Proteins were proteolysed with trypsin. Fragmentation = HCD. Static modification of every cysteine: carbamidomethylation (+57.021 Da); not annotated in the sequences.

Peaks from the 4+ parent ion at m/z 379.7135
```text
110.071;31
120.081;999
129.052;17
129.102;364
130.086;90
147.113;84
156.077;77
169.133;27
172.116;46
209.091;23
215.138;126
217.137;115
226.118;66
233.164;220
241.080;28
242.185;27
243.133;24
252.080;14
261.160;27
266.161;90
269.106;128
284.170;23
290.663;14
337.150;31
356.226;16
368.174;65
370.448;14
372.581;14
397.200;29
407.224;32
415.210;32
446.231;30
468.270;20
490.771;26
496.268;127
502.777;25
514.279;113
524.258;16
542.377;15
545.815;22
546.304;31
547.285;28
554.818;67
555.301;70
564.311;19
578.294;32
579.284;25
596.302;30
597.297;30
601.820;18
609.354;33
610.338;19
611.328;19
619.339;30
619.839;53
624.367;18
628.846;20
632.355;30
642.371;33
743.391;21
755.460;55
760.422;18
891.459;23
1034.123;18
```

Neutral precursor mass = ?
The calculation (m/z − 1.00728) × 4 returns 1514.825 Da.

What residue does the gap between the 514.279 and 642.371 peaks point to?
Gap of 128.092 observed, consistent with residue mass 128.095 for lysine (K).

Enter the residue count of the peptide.
Number of residues: 12.

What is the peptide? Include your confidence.
FLEENKIKVMHK
Estimated confidence: 99%
Could also be: nothing close

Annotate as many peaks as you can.
110.071 is Imm-H, 120.081 is Imm-F, 129.102 is y1-H2O, 130.086 is y1-NH3, 147.113 is y1, 215.138 is int. LE-CO, 233.164 is a2, 242.185 is int. KI, 243.133 is int. LE, 261.160 is b2, 266.161 is y2-H2O, 269.106 is int. MH, 284.170 is y2, 356.226 is int. NKI, 368.174 is int. VMH, 397.200 is y3-H2O, 415.210 is y3, 496.268 is y4-H2O, 514.279 is y4, 554.818 is y9-H2O++, 555.301 is y9-NH3++, 619.339 is y10-H2O++, 619.839 is y10-NH3++, 642.371 is y5, 755.460 is y6